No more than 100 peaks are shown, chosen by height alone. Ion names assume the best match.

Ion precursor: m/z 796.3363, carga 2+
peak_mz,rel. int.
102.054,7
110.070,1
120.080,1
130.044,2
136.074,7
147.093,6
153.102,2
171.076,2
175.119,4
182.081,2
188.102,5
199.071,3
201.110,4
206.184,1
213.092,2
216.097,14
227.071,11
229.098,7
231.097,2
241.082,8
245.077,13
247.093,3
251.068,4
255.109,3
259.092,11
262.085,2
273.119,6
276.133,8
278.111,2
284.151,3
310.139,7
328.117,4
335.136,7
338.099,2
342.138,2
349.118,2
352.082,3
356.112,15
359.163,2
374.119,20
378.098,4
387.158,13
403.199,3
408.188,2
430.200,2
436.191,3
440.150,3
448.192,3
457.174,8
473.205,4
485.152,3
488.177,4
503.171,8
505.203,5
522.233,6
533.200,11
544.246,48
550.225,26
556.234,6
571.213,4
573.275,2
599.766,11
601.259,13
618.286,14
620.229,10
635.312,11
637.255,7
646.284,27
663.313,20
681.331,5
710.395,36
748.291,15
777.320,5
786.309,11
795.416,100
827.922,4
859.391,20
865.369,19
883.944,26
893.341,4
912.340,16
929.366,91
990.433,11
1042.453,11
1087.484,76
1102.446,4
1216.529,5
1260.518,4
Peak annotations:
136.074,Y immonium
182.081,y1
188.102,a2
199.071,b2-17
216.097,b2
255.109,b3-18
273.119,b3
310.139,y2
335.136,internal GNY
349.118,internal SNM[+15.9949]
387.158,b4
440.150,y3-17
457.174,y3
522.233,a5
533.200,b5-17
550.225,b5
571.213,y4
620.229,internal PSSSNM[+15.9949]
635.312,a6
646.284,b6-17
663.313,b6
865.369,y8-64
912.340,y8-17
929.366,y8
1042.453,y9
Ranking:
#1 NTGNYLPSSSNM[+15.9949]QY - high
Theoretical neutral mass: 1590.6620 Da | Precursor error: -2.5 ppm | Measured neutral mass: 1590.658 Da | Cleavage: one end was not made by the enzyme

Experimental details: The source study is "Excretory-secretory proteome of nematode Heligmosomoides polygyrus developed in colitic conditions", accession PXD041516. The sample was sourced from Heligmosomoides polygyrus bakeri. Cleavage enzyme: trypsin. For these measurements the instrument was LTQ Orbitrap Elite.